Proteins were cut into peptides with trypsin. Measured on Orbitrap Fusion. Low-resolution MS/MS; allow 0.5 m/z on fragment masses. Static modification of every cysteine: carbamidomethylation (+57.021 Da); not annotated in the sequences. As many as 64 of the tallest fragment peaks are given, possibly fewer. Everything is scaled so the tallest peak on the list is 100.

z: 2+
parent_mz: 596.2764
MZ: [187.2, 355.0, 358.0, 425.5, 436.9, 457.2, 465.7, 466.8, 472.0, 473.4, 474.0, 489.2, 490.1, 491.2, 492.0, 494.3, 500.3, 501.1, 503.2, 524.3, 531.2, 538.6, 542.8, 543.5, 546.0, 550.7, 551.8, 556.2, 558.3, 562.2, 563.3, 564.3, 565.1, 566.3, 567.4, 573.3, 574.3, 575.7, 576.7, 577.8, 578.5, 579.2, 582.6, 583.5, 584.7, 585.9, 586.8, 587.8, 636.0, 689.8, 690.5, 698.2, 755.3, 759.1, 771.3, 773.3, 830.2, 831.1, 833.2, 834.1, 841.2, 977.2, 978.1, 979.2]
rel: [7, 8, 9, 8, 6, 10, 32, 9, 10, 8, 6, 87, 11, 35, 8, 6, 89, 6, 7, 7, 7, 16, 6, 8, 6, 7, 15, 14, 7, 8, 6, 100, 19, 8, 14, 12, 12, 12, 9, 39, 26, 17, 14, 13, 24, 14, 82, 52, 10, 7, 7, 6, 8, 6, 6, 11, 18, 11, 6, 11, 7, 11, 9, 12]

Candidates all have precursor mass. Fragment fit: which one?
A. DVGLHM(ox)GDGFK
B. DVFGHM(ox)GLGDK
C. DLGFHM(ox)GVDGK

B. The matched b and y ions number 5 for A, 9 for B and 4 for C.

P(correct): 0.99
Peak labels: 187.2 [a2], 465.7 [b9^2], 489.2 [y5], 490.1 [y5 iso1], 556.2 [b5], 586.8 [p-H2O^2], 636.0 [y6], 755.3 [y7-H2O], 773.3 [y7], 830.2 [y8], 831.1 [y8 iso1], 977.2 [y9], 978.1 [y9 iso1]